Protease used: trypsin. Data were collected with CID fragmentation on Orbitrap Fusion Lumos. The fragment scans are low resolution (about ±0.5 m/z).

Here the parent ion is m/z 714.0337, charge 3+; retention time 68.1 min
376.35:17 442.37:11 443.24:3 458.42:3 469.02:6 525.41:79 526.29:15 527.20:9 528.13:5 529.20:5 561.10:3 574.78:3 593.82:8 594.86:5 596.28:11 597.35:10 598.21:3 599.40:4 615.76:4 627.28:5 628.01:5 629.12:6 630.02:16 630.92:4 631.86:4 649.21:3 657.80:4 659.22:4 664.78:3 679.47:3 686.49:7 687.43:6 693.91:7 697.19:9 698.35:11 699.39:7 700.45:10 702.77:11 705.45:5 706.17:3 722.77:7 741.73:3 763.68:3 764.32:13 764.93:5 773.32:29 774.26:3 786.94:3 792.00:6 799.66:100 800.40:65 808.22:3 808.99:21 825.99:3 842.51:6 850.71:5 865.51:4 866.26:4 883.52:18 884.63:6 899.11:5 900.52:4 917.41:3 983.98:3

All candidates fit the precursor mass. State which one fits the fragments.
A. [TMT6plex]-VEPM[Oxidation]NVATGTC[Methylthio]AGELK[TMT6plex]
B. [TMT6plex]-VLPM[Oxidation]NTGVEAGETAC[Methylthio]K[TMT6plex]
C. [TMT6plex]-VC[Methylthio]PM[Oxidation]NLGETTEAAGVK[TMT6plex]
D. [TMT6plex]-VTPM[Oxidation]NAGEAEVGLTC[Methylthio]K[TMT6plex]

Result: B, [TMT6plex]-VLPM[Oxidation]NTGVEAGETAC[Methylthio]K[TMT6plex].

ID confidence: 98%
Annotation:
| m/z | ion |
|---|---|
| 376.35 | y1 |
| 525.41 | y2 |
| 596.28 | y3 |
| 697.19 | y4 |
| 442.37 | b2 |
| 686.49 | b4 |
| 800.40 | b5 |
| 593.82 | b9^2 |
| 773.32 | b13^2 |
| 865.51 | y6-18 |
| 799.66 | b14-18^2 |
| 883.52 | y6 or b6-18 |
| 443.24 | b2 13C |
| 526.29 | y2 13C |